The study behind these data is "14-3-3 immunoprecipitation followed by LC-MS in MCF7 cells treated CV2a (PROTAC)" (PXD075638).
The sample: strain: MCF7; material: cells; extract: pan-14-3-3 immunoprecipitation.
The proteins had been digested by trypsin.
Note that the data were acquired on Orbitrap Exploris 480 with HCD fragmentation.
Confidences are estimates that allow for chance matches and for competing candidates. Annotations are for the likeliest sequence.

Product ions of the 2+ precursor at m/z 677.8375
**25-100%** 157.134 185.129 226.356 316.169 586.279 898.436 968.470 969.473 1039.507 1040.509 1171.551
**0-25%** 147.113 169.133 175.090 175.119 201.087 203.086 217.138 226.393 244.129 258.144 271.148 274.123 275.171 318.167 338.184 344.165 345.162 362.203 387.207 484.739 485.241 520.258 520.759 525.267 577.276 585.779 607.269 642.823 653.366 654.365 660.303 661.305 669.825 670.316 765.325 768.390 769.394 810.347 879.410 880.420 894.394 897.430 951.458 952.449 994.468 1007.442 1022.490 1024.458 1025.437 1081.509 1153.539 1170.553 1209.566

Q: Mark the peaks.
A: 147.113: y1 +K, 275.171: y2 +Q, 362.203: y3 +S, 525.267: y4 +Y, 653.366: y5 +K, 768.390: y6 +D, 897.430: y7 +E, 968.470: y8 +A, 484.739: y8 2+, 1039.507: y9 +A, 520.258: y9 2+, 1170.553: y10 +M, 585.779: y10 2+, 185.129: b2 +AL, 316.169: b3 +M, 387.207: b4 +A, 258.144: y2-NH3, 157.134: a2, 175.090: int MA-CO, 201.087: int AE, 203.086: int MA, 244.129: int DK, 274.123: int MAA

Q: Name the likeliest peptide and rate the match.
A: ALMAAEDKYSQK
Confidence: 99%